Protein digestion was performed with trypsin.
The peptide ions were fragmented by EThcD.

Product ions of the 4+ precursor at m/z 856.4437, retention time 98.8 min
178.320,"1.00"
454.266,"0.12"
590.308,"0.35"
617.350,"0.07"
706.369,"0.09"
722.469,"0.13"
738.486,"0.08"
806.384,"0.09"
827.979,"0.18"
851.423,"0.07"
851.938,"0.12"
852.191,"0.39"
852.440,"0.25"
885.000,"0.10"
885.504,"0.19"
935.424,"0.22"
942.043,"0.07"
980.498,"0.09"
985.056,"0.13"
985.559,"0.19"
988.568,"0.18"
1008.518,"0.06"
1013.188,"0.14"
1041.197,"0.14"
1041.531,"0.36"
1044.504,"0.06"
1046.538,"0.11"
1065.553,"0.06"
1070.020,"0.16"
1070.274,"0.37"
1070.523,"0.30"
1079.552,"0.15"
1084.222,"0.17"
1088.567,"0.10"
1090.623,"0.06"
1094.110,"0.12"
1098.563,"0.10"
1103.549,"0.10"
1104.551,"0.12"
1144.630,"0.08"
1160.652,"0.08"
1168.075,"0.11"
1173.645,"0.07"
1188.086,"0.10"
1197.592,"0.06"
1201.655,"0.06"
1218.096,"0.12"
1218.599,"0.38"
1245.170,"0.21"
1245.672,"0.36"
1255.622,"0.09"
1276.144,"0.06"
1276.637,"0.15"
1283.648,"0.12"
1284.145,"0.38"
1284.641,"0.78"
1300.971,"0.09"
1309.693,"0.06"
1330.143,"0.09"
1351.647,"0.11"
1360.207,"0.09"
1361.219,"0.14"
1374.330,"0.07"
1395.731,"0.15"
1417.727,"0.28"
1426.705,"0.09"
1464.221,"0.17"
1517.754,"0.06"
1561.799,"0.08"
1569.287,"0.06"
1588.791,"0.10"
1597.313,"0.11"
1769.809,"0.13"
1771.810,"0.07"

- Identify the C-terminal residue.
  It is lysine (K).

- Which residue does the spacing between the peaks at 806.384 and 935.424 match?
  The difference is 129.040, which corresponds to glutamate (E), residue mass 129.043.

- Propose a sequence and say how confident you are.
  VWTWDTESGGTFASINRPIAGATHEKPLPVGK
Reliability: 99%

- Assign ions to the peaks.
  852.191 [p-NH3++++]; 1218.599 [c23++]; 1041.531 [z30+++ M+1]; 1245.672 [z25++ M+1]; 590.308 [c4+]; 1417.727 [z28++]; 852.440 [p-NH3++++ M+1]; 935.424 [c7+]; 1245.170 [z25++]; 885.504 [z17++ M+1]; 985.559 [z19++ M+1]; 827.979 [z16++]; 988.568 [z9+]; 1464.221 [c27++]; 1079.552 [c30+++]; 1041.197 [z30+++]; 985.056 [z19++]; 722.469 [z7+]; 1769.809 [c16+]; 1094.110 [z21++]; 851.938 [p-H2O++++]; 1351.647 [c25++]; 1168.075 [c22++]; 1046.538 [y30+++]; 1098.563 [c31+++]; 885.000 [z17++]; 1360.207 [z27++]; 806.384 [c6+]; 1160.652 [z11+]; 738.486 [y7+]; 1144.630 [z22++]; 617.350 [y12++]; 1309.693 [z26++]; 1090.623 [z10+H+]; 1201.655 [z24++]

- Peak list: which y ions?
  y7, y12 and y30.